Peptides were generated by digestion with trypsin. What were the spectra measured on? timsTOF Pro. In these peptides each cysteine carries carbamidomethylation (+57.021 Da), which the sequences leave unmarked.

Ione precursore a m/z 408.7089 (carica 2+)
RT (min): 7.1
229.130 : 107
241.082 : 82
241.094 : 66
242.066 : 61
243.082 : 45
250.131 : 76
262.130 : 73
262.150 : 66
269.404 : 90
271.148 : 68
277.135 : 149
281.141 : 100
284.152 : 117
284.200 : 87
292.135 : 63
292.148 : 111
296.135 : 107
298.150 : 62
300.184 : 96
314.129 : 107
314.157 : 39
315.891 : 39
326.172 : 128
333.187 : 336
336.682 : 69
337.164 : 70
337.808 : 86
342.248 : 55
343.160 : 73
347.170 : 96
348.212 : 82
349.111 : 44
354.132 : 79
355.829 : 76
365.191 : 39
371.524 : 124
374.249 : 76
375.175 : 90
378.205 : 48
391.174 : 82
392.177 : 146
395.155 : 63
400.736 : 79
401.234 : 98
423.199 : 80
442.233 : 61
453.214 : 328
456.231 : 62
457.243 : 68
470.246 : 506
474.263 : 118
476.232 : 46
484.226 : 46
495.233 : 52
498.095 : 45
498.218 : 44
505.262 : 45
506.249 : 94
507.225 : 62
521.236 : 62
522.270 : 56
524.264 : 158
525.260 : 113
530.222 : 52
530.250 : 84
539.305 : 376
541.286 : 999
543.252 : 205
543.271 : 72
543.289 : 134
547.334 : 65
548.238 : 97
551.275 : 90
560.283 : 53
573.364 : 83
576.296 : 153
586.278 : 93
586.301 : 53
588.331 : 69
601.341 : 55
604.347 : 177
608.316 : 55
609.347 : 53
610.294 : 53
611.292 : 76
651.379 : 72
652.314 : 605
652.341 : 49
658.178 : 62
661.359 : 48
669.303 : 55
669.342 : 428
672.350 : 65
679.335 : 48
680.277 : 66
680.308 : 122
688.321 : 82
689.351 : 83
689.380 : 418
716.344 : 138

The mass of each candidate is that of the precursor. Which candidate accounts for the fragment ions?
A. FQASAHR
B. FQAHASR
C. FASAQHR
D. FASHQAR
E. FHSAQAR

B, i.e. FQAHASR. Ion matches (b and y): 5 for A, 8 for B, 1 for C, 1 for D and 1 for E.

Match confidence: very likely
Peak identities: y(2) 262.15 | y(3) 333.19 | y(4) 470.25 | y(5) 541.29 | y(5)^2+ 271.15 | y(6) 669.34 | b(3) 347.17 | b(4) 484.23 | y(4)-NH3 453.21 | y(5)-NH3 524.26 | y(6)-NH3 652.31 | y(6)-H2O^2+ 326.17 | a(4) 456.23 | internal HAS 296.14